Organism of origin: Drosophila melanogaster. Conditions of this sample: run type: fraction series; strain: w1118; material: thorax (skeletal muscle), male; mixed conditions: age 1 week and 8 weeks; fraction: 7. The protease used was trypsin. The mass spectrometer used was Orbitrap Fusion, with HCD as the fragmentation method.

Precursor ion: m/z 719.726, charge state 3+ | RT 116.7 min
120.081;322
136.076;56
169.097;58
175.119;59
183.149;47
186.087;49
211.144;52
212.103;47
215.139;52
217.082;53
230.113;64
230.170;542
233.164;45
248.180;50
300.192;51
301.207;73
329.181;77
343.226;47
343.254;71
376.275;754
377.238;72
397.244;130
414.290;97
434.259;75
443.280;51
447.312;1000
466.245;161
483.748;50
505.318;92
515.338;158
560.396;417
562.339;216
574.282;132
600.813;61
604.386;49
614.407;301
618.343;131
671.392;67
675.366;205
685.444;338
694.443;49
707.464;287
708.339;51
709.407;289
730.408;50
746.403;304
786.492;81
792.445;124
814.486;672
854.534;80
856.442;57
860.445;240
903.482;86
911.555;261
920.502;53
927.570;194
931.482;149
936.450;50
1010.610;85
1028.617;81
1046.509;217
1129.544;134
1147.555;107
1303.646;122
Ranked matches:
1) [TMT6plex]-FGPSGANADTVGFFIAK[TMT6plex]	strong
PTMs: a TMT 6/10/11-plex tag on the N-terminus and a TMT 6/10/11-plex tag on K17
Formula: C95[13C]8H155N21[15N]2O27
Calculated mass: 2156.1672 Da
Explained intensity: 55%
Backbone bonds with an ion: 15 of 16
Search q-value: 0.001
Source protein: FI01826p (Nsun6, Q8IPS4)
Position in protein: 419-435
Order taken from the database: P3-S4
Identified fragments: imm F = 120.08; internal AN = 186.09; internal DT = 217.08; tag ion = 230.17; y1 = 376.28; b1 = 377.24; b2 = 434.26; y2 = 447.31; y3 = 560.40; b4 = 618.34; b5 = 675.37; y4 = 707.46; b6 = 746.40; y5 = 854.53; b7 = 860.45; a8 = 903.48; y6 = 911.56; b8 = 931.48; b9 = 1046.51; b10-H2O = 1129.54; b10 = 1147.56; b12 = 1303.65